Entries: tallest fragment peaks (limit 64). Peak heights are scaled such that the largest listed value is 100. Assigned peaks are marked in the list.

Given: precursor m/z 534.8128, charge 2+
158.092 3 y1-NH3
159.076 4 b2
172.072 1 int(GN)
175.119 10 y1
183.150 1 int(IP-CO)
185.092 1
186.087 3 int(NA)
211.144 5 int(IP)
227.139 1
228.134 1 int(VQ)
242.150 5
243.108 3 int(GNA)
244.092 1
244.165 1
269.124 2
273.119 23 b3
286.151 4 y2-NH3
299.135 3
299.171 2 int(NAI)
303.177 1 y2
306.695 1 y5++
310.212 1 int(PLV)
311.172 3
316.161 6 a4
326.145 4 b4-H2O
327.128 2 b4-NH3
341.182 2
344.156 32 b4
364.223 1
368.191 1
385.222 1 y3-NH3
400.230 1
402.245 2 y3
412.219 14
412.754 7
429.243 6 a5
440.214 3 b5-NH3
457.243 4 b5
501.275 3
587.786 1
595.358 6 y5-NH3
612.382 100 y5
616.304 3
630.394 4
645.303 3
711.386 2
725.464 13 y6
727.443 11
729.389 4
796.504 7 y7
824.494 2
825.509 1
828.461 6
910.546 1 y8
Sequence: TGNAIPLVQR
Assignment confidence: very high, 99%
Next best: nothing close
Modifications: none
Calculated monoisotopic mass: 1067.6087 Da
Precursor error: +2.2 ppm
Share of listed intensity explained: 75%
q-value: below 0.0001
From protein: Solute-binding protein family 3/N-terminal domain-containing protein (PA3313, Q9HYT1)
Precursor neutral mass: 1067.611 Da
Stretches of unproven order: T1-G2, P6-L7
Probably mixed in: LQVLDTPAGR/2 at m/z 535.30, with b2 242.150, y4 400.230, y5 501.275, y6 616.304, y7 729.389, y8 828.461

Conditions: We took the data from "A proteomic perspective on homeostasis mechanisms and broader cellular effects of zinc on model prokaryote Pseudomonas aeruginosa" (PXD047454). In terms of species, the sample is from Pseudomonas aeruginosa PAO1. The sample: material: cells; medium: M9 minimal medium; time: 16 h (mid-log phase). The digesting enzyme was trypsin. Recorded on Q Exactive.